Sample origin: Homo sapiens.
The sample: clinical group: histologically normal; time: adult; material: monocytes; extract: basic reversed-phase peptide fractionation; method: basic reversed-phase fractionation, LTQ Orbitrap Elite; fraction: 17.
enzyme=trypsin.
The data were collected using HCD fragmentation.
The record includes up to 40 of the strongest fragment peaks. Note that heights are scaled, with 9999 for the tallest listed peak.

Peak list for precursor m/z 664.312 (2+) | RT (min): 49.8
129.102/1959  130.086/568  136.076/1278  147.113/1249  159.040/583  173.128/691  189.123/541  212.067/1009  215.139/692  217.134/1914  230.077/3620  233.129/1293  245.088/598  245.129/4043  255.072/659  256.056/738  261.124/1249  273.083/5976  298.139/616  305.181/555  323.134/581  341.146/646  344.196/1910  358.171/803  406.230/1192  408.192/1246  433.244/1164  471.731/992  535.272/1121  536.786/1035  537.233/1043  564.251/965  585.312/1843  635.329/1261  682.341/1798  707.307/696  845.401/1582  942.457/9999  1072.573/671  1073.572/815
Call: (carb)-N(deam)NIPYFETSAK
Match confidence: probable, 85%
Other candidates: (carb)-NN(deam)IPYFETSAK (outside chance, 10%)
These differ only in where the modification sits.
Mods: carbamylation on the N-terminus and deamidation on N1
Theoretical neutral mass: 1326.6092 Da
Share of listed intensity explained: 60%
Backbone bonds with an ion: 9 of 10
Organism: Homo sapiens
Precursor neutral mass: 1326.609 Da
Residues whose order the peaks leave open: S9-A10
Peak identities (first sequence): y8 = 942.457; b2 = 273.083; y1-H2O = 129.102; y6 = 682.341; y7 = 845.401; int(PY-CO) = 233.129; imm. Y = 136.076; int(PY) = 261.124; y1 = 147.113; int(PYF) = 408.192; y4 = 406.230; y5 = 535.272; int(PYFE) = 537.233; y8++ = 471.731; a3 = 358.171; b2-NH3 = 256.056; b2-H2O = 255.072; a2 = 245.088; b1 = 159.040; y1-NH3 = 130.086; y3 = 305.181